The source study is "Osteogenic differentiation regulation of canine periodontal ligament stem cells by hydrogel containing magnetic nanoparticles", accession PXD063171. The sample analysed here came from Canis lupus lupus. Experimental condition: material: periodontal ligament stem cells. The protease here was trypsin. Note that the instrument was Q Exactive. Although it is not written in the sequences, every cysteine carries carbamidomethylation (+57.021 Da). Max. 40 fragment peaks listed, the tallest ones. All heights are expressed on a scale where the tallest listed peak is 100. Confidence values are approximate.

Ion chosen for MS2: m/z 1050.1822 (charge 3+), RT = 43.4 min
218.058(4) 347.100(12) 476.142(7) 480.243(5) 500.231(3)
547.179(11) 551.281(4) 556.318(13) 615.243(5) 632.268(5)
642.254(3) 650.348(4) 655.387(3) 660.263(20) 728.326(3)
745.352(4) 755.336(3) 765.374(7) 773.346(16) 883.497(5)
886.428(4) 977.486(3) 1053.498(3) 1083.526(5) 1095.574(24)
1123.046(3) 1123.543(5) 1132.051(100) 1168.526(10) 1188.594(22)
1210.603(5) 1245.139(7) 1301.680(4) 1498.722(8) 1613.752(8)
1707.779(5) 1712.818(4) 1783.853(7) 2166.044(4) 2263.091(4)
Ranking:
1. CGEEALIIPPDAVAVDCKDPDEVVPVGQR (firm)
Modified residues: only the fixed ones; Molecular formula: C134H218N36O47S2; Matched intensity: 89%; Cleavages seen: 18 of 28; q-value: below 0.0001; Order not fixed by the main ion series: C1-G2, P10-D11, A12-V13, C17-K18, P20-D21, E22-V23, P25-R29
Labelled peaks: 556.32 is y5, 655.39 is y6 +V, 883.50 is y8 +EV, 1095.57 is y10 +PD, 1210.60 is y11 +D, 1498.72 is y13 +CK, 1613.75 is y14 +D, 1712.82 is y15 +V, 1783.85 is y16 +A, 977.49 is y18^2 +AV, 2166.04 is y20 +PD, 1083.53 is y20^2, 2263.09 is y21 +P, 1132.05 is y21^2, 1188.59 is y22^2 +I, 1245.14 is y23^2 +I, 1301.68 is y24^2 +L, 218.06 is b2 +CG, 347.10 is b3 +E, 476.14 is b4 +E, 547.18 is b5 +A, 660.26 is b6 +L, 773.35 is b7 +I, 886.43 is b8 +I, 1123.05 is y21-18^2, 1123.54 is y21-17^2, 642.25 is b6-18, 755.34 is b7-18, 632.27 is a6, 745.35 is a7, 480.24 is int(PPDAV), 551.28 is int(PPDAVA)